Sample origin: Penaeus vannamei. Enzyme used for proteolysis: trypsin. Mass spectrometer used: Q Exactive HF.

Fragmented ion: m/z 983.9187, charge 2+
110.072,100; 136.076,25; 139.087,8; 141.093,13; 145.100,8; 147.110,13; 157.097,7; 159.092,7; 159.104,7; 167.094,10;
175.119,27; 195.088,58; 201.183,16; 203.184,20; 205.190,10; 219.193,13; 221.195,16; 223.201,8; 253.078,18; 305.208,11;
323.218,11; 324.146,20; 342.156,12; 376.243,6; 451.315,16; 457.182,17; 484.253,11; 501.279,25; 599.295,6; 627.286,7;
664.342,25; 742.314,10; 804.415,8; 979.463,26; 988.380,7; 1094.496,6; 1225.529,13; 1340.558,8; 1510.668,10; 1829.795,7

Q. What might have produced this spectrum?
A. HGFDGLDMDWEYPTQR
Est. probability: 99%

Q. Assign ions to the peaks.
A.
imm. H	110.07
b2	195.09
y1	175.12
y7	979.46
y5	664.34
y4	501.28
imm. Y	136.08
b3-H2O	324.15
b4	457.18
y9	1225.53
b3	342.16
y4-NH3	484.25
y12	1510.67
a2	167.09
b7	742.31
y10	1340.56
imm. W	159.09
b9	988.38
y15	1829.80
b6	627.29
y8	1094.50
a6	599.30

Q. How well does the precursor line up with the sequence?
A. The error is -4.4 ppm relative to the theoretical m/z of 983.9231.

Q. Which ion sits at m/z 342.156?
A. m/z 342.156 is labelled b3, which refers to the first 3 residues (HGF), charge 1+.

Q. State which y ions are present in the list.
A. y1, y4, y5, y7, y8, y9, y10, y12 and y15.